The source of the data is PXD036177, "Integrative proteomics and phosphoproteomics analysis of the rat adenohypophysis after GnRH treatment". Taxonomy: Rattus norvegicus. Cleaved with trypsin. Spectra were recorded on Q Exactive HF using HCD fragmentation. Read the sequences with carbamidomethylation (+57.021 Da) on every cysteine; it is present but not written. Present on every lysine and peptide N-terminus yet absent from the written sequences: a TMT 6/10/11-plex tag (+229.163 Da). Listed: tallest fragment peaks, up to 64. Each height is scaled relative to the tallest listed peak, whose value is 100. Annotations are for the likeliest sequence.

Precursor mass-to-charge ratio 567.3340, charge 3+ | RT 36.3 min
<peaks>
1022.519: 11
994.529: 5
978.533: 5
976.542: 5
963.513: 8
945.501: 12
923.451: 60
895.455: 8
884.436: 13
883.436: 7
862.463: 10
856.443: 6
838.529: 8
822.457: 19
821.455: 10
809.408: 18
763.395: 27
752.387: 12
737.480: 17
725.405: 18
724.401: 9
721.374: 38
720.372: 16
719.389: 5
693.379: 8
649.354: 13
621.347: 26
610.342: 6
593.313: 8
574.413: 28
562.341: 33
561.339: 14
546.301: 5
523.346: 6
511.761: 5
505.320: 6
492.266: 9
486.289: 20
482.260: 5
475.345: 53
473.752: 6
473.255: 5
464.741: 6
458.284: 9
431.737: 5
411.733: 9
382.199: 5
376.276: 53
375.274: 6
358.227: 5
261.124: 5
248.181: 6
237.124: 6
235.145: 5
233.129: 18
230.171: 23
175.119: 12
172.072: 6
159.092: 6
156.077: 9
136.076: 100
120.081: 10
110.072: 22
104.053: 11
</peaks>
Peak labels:
mz,ion
376.276,y1
475.345,y2
574.413,y3
737.480,y4
838.529,y5
358.227,b1
486.289,b2
649.354,b3
763.395,b4
862.463,b5
963.513,b6
945.501,b6-H2O
136.076,imm. Y
230.171,cleaved tag
Leading candidate: QQYNVTYVVK (99%)
Modifications: only the fixed ones | Monoisotopic mass: 1698.9711 Da | Mass error: +5.4 ppm | Bonds covered: 9 of 9 | Source protein: Filamin B (Flnb, A0A0G2JXT8) | Location: 2567-2576 | Order not fixed by the main ion series: none